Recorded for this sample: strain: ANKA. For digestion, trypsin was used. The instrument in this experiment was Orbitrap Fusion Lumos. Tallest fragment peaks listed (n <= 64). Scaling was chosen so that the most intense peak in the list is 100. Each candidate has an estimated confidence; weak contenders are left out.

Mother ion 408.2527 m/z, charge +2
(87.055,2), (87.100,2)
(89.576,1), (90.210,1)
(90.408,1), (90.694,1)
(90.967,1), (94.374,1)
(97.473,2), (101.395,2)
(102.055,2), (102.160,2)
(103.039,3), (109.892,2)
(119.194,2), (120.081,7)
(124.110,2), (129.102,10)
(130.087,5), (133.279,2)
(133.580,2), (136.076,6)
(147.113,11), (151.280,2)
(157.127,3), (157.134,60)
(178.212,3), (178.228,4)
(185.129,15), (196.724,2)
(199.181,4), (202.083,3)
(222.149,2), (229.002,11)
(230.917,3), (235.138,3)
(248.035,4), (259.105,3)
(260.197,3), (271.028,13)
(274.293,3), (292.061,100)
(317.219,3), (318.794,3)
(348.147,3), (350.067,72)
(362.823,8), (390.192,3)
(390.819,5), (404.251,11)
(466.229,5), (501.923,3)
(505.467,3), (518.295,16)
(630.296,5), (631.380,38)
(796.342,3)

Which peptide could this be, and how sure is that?
ALLNSGLK (prob. 99%)

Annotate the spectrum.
[(87.055, "imm N"), (129.102, "y1-H2O"), (130.087, "y1-NH3"), (147.113, "y1"), (157.134, "a2"), (185.129, "b2"), (259.105, "int(NSG)"), (260.197, "y2"), (317.219, "y3"), (404.251, "y4"), (518.295, "y5"), (631.380, "y6")]